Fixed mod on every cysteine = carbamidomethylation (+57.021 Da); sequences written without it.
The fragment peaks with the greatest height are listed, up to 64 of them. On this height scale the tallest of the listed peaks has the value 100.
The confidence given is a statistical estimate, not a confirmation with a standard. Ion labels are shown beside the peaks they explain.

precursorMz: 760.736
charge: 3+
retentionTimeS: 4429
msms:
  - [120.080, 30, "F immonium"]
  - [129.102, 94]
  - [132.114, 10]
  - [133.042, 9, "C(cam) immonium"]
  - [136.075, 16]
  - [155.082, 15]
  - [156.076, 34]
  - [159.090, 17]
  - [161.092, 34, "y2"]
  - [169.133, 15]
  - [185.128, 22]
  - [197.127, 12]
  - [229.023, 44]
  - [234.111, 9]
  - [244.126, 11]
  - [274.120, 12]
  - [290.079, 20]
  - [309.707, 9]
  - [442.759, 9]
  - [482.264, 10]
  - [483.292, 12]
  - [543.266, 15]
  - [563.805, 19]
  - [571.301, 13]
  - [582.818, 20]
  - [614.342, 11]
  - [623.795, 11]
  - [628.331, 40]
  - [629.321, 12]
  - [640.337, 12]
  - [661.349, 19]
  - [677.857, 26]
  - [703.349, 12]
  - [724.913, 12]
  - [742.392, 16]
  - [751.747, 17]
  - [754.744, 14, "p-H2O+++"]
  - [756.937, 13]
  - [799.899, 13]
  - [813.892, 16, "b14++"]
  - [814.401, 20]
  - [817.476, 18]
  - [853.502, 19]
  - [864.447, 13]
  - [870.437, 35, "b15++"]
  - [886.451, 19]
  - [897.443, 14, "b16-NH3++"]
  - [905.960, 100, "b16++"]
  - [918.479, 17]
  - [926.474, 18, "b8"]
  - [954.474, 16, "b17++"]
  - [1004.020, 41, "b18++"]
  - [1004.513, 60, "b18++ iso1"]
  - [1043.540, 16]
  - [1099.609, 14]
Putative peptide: KEFHQAGKPIGLCCIAPVLAA
Reliability: 0.90
Theoretical neutral mass: 2279.1919 Da
Matched intensity: 33%
Cleavages seen: 7 of 20
Species: Homo sapiens
Precursor neutral mass: 2279.186 Da

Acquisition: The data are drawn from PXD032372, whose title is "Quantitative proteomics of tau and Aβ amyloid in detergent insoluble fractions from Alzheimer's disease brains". The analysed material came from Homo sapiens. Experimental condition: material: frontal cortex; clinical group: Alzheimer's disease. Digestion was done with Lys-N. These are HCD spectra acquired on Orbitrap Eclipse.